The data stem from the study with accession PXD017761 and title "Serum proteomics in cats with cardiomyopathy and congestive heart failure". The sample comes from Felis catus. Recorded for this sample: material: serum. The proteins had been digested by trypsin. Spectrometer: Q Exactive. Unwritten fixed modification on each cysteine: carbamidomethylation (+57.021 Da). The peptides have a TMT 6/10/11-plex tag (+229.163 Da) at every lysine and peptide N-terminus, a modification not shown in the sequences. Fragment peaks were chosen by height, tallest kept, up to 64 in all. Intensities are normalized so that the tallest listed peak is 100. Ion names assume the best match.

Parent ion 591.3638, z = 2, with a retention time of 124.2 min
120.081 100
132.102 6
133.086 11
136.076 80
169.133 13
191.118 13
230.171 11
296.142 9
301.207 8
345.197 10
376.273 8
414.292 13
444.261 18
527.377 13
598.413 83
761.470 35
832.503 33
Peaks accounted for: 132.102 -> y1 | 301.207 -> b1 | 414.292 -> b2 | 527.377 -> b3 | 598.413 -> b4 | 761.470 -> b5 | 120.081 -> imm. F | 136.076 -> imm. Y | 230.171 -> whole tag
Assignment: ALLAYAFAL [90%] or AILAYAFAL [5%]
The I/L forms fit the peaks equally well.
Formula: C56[13C]4H93N10[15N]O13
Theoretical neutral mass: 1180.7059 Da
Precursor mass error: +6.1 ppm
Bond coverage: 6 of 8
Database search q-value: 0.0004
Neutral mass: 1180.713 Da